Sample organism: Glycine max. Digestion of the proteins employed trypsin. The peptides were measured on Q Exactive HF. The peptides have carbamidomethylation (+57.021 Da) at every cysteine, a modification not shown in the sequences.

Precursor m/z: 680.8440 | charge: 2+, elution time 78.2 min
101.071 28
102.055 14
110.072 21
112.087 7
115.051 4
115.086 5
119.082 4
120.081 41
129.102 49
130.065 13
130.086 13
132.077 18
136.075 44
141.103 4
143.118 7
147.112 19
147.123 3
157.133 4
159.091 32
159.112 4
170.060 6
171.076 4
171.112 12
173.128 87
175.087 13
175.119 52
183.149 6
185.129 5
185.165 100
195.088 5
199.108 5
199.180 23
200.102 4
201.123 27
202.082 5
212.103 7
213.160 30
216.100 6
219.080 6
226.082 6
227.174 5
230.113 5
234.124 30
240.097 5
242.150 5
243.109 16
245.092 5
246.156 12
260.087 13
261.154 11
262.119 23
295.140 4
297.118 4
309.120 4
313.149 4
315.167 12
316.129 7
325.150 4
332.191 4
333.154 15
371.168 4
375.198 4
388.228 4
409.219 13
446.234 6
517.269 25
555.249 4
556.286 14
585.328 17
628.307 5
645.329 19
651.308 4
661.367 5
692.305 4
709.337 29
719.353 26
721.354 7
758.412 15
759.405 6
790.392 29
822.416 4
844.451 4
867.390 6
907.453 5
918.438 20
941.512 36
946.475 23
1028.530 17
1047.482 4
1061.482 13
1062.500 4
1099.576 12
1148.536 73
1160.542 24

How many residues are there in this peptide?
The peptide has 13 residues.

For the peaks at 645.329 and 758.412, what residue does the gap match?
The difference is 113.083, which corresponds to leucine or isoleucine (L/I), residue mass 113.084.

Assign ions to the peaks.
175.119 [y1]; 375.198 [y3]; 446.234 [y4]; 517.269 [y5]; 645.329 [y6]; 758.412 [y7]; 946.475 [y9]; 1148.536 [y11]; 213.160 [b2]; 628.307 [y6-NH3]; 185.165 [a2]; 260.087 [SDG internal]; 101.071 [Q immonium]; 102.055 [E immonium]; 112.087 [R-NH3 immonium]

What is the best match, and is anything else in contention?
IVSDGMLQAAAER
Posterior probability: 0.90

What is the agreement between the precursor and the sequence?
Calc. m/z 680.8481, error -6.0 ppm.

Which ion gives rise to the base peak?
m/z 185.165 corresponds to a2, i.e. the first 2 residues (IV), charge 1+, minus CO.

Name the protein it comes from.
Malic enzyme (LOC100799344, I1JMI9), residues 527 to 539.

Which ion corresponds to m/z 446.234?
The annotation at m/z 446.234 is y4, which stands for the last 4 residues (AAER), charge 1+.